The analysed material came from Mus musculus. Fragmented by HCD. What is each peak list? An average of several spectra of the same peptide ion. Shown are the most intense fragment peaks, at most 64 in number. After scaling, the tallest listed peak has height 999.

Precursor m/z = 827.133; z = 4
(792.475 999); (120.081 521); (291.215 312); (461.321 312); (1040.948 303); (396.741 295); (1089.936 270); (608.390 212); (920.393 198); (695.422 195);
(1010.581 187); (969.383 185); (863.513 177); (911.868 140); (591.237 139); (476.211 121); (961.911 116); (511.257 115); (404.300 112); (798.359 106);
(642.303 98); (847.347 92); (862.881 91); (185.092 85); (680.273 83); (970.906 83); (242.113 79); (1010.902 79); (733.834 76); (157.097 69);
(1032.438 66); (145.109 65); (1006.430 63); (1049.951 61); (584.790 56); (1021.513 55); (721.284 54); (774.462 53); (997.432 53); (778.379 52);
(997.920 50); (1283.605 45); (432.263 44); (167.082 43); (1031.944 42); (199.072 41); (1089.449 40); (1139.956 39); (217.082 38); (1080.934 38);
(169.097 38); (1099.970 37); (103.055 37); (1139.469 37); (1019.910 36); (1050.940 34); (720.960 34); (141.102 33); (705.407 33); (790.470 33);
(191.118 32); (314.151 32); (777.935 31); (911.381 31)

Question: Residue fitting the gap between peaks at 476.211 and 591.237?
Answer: The two peaks differ by 115.026; this matches aspartate (D), residue mass 115.027.

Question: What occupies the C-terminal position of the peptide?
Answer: K = lysine.

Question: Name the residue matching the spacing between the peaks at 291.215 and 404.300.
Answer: It works out to 113.085, which fits leucine or isoleucine (L/I) (residue mass 113.084).

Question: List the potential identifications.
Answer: [+144.1021]-SEDDSAK[+144.1021]FDS[+79.9663]NEEDTASVFAPSFGLK[+144.1021] - 0.99

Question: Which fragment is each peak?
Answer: 291.215 [y1 +K[+144.1021]] | 404.300 [y2 +L] | 461.321 [y3 +G] | 608.390 [y4 +F] | 695.422 [y5 +S] | 792.475 [y6 +P] | 396.741 [y6++] | 863.513 [y7 +A] | 432.263 [y7++] | 1010.581 [y8 +F] | 476.211 [b3 +[+144.1021]-SED] | 591.237 [b4 +D] | 1021.513 [b7 +SAK[+144.1021]] | 511.257 [b7++] | 584.790 [b8++ +F] | 1283.605 [b9 +D] | 642.303 [b9++] | 847.347 [b12++ +S[+79.9663]NE] | 911.868 [b13++ +E] | 969.383 [b14++ +D] | 1019.910 [b15++ +T] | 774.462 [y6-H2O] | 733.834 [b11-H3PO4++] | 798.359 [b12-H3PO4++] | 862.881 [b13-H3PO4++] | 920.393 [b14-H3PO4++] | 1010.902 [b15-H2O++] | 1006.430 [b16-H3PO4++] | 1049.951 [b17-H3PO4++] | 1089.936 [b17-H2O++] | 1139.469 [b18-H2O++] | 1139.956 [b18-NH3++] | 141.102 [AP-CO internal] | 157.097 [PS-CO internal] | 167.082 [PS-H2O internal] | 169.097 [AP internal] | 185.092 [PS internal] | 199.072 [DT-H2O internal] | 217.082 [DT internal] | 120.081 [immonium F] | 145.109 [whole tag]

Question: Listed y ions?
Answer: y1, y2, y3, y4, y5, y6, y7 and y8.

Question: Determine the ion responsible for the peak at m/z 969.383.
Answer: The peak at m/z 969.383 is assigned to b14++, which represents the first 14 residues (SEDDSAKFDSNEED), charge 2+.

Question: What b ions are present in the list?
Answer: b3, b4, b7, b8, b9, b12, b13, b14 and b15.

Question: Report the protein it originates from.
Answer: DNA topoisomerase 2-beta (Top2b, Q64511), residues 1444 to 1469.